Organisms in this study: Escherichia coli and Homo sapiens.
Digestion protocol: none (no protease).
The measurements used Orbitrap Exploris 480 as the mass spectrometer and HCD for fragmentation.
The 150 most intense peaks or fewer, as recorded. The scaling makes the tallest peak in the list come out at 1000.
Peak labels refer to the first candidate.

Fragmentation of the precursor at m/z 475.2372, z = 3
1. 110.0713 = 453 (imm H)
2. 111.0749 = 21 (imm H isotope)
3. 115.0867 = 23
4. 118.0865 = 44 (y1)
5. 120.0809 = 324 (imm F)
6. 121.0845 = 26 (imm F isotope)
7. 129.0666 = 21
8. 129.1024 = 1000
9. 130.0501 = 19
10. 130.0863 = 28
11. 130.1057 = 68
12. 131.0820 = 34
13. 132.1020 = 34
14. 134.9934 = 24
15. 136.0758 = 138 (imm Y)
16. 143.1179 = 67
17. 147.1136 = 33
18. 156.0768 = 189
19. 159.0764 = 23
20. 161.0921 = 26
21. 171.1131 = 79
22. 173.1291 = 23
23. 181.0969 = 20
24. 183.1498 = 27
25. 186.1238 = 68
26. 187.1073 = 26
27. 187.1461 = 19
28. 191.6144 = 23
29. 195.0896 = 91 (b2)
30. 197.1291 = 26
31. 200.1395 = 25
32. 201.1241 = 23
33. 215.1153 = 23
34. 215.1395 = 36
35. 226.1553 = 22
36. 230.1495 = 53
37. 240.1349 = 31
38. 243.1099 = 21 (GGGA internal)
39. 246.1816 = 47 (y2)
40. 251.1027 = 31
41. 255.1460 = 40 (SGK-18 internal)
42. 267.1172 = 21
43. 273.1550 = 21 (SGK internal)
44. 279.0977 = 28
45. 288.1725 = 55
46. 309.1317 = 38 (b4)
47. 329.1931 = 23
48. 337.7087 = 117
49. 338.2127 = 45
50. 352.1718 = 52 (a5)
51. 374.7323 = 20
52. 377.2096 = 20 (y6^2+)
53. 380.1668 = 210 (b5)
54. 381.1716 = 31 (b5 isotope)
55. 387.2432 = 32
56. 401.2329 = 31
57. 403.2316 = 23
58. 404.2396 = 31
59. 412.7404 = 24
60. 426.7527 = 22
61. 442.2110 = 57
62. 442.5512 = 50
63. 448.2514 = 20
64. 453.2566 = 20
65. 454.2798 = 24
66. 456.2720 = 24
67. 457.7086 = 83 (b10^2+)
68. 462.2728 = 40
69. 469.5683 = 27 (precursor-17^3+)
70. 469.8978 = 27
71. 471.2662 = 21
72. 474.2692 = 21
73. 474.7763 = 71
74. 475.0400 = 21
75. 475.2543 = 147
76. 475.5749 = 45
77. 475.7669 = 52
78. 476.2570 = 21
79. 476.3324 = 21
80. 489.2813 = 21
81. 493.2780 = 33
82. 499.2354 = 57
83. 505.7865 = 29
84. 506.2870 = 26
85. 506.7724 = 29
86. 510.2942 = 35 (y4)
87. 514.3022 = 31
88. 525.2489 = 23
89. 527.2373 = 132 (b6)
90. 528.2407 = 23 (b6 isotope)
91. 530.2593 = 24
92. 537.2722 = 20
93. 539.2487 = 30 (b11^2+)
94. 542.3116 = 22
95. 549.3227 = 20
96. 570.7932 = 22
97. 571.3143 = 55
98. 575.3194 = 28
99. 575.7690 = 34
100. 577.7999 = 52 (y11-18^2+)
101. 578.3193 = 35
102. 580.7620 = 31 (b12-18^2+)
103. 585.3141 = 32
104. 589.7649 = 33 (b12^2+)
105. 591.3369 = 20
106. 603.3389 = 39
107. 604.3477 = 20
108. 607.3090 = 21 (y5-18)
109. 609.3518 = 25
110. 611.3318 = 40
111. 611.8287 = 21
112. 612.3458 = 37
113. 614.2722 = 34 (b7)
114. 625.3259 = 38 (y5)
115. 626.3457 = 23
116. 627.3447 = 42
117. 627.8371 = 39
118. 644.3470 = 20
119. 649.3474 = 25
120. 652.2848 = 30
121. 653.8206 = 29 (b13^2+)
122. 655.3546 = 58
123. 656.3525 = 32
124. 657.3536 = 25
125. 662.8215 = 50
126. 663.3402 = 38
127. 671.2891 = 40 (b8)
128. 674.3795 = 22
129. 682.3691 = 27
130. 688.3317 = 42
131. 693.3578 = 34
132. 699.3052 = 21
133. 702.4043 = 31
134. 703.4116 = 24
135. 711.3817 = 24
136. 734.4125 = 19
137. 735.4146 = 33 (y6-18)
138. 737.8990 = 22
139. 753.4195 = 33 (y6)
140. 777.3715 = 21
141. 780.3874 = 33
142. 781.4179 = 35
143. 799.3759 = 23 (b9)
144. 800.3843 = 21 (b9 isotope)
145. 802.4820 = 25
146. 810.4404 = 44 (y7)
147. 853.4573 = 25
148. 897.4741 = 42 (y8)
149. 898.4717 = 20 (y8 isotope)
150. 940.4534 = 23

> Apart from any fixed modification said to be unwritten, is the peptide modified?
Modifications to report: none.

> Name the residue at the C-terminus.
Valine (V).

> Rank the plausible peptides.
HGGGAFSGKDYTKV (firm)